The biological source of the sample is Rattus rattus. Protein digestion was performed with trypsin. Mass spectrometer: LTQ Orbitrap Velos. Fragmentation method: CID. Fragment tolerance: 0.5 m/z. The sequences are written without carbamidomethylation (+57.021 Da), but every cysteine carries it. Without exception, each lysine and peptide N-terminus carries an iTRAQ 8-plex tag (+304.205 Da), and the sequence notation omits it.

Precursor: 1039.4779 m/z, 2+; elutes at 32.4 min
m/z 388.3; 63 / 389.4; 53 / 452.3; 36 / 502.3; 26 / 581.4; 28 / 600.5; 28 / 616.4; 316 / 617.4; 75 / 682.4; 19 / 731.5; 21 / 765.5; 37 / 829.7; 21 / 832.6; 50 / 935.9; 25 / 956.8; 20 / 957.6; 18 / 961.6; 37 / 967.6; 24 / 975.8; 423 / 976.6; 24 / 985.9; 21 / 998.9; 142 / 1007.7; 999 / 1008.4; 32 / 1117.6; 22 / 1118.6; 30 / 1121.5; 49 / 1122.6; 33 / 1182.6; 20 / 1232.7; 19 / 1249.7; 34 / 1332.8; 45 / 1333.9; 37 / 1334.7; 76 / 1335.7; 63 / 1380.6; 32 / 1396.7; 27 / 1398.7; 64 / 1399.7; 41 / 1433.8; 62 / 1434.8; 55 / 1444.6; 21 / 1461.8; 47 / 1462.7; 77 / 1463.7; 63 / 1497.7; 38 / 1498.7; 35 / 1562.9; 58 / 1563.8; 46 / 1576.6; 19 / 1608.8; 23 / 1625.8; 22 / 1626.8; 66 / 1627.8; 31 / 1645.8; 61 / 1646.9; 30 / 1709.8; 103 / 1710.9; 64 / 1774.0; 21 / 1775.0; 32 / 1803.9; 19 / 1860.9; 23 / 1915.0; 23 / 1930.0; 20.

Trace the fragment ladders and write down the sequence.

A neutral mass of 2076.941 Da follows from the precursor at m/z 1039.4779 with charge 2+.

From the C-terminus, the y series, with water plus one proton (19.018) as its origin:
y(n) 502.3: +483.3 = unidentified residues
y(n) 616.4: +114.1 = N
y(n) 731.5: +115.1 = D
y(n) 832.6: +101.1 = T
y(n) 961.6: +129.0 = E
y(n) 1121.5: +159.9 = C(+57.02)
y(n) 1249.7: +128.2 = Q
y(n) 1396.7: +147.0 = possibly F, or M(+15.99)
y(n) 1497.7: +101.0 = T
y(n) 1626.8: +129.1 = E
Remainder from the last y ion to MH+: 451.1 = possibly F, or M(+15.99), after taking off the terminal +304.21

b-ion series, N-terminus onward, starting at 1.007 (a proton):
b1 452.3: +451.3 = possibly F, or M(+15.99), after taking off the terminal +304.21
b2 581.4: +129.1 = E
b3 682.4: +101.0 = T
b(n) 1117.6: +435.2 = unidentified residues
b(n) 1462.7: +345.1 = unidentified residues
b(n) 1576.6: +113.9 = N
Mass difference, last b ion to MH+ minus H2O: 483.3 = unidentified residues

Combined: [gap 451.3]ET[gap 147.0]QCETDN[gap 483.3]. These steps give only the mass of each gap.

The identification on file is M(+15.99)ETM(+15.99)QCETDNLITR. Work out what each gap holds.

The gap of 451.3 is (+304.21)-M(+15.99), calculated 451.241.
The gap of 147.0 is M(+15.99), calculated 147.035.
The gap of 483.3 is LITR, calculated 483.317.
The whole peptide comes to 2076.943 Da, against 2076.941 measured.

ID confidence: confident
Fragment assignments:
y4	502.3
y5 +N	616.4
y6 +D	731.5
y7 +T	832.6
y8 +E	961.6
y9 +C	1121.5
y10 +Q	1249.7
y11 +M(+15.99)	1396.7
y12 +T	1497.7
y13 +E	1626.8
b1 +M(+15.99)	452.3
b2 +E	581.4
b3 +T	682.4
b6 +M(+15.99)QC	1117.6
b9 +ETD	1462.7
b10 +N	1576.6
y10-NH3	1232.7
y13-H2O	1608.8
b9-H2O	1444.6
y5 isotope	617.4
y9 isotope	1122.6
b9 isotope	1463.7
y12 isotope	1498.7
y13 isotope	1627.8